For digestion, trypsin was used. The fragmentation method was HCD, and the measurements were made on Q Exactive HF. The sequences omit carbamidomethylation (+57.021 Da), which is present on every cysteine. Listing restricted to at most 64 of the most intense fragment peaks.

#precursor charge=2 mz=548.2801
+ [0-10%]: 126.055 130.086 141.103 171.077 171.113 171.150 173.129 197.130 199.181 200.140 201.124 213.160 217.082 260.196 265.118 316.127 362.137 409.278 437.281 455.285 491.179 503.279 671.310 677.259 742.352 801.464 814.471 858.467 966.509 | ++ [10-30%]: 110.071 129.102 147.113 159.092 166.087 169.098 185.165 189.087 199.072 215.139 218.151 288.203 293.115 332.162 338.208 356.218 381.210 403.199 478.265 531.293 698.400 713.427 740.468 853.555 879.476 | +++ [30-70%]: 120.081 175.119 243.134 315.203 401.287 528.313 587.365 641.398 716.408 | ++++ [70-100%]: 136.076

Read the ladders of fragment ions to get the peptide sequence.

The precursor sits at m/z 548.2801 with charge 2+, so the neutral mass is 1094.546 Da.

y ladder, starting at 19.018 for water plus a proton, read from the C-terminus:
y1 175.119: +156.101 = R
y2 288.203: +113.084 = L/I
y3 401.287: +113.084 = L/I
y4 587.365: +186.078 = W
y5 716.408: +129.043 = E
y6 879.476: +163.068 = Y
y7 966.509: +87.033 = S
MH+ - last y ion: 129.04 = E

The sequence assigned to this spectrum is ESYEWLIR, and its computed mass is 1094.540 Da. The masses do not tell L from I, so that choice is not read from the ladders.

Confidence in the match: confident
Assigned peaks: Y immonium at 136.076 | W immonium at 159.092 | y1 at 175.119 | a2 at 189.087 | b2-H2O at 199.072 | b2 at 217.082 | y2 at 288.203 | b3-H2O at 362.137 | y3 at 401.287 | b4-H2O at 491.179 | y4 at 587.365 | b5-H2O at 677.259 | y5-H2O at 698.400 | y5 at 716.408 | y6 at 879.476 | y7 at 966.509
Further peaks fit a co-eluting peptide: ELLVIGGVPAK (2+, m/z 548.34): y1 at 147.113 | y2 at 218.151 | b2 at 243.134 | y3 at 315.203 | b3 at 356.218 | b4 at 455.285 | y6 at 528.313 | y7 at 641.398 | y8 at 740.468 | y9 at 853.555